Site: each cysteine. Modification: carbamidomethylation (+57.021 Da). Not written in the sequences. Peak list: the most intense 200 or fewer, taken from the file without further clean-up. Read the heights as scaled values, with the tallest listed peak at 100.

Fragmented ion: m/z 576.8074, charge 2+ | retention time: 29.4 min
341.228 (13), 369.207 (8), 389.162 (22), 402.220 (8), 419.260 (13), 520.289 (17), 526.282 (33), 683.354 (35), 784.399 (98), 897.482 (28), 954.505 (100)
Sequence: TPGLTYTPFR
ID confidence: 99%
Other possibilities: none found
PTMs: none | Bonds covered: 6 of 9 | Neutral mass: 1151.600 Da
Fragment ions:
y4: 520.29
y9++: 526.28
y5: 683.35
y6: 784.40
y7: 897.48
y8: 954.51

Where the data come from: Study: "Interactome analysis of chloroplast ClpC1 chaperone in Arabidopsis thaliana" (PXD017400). The sample was taken from Arabidopsis thaliana. Experimental condition: material: rosette leaf, StrepTactin affinity eluate. Proteins were cut into peptides with trypsin. Source instrument: Q Exactive.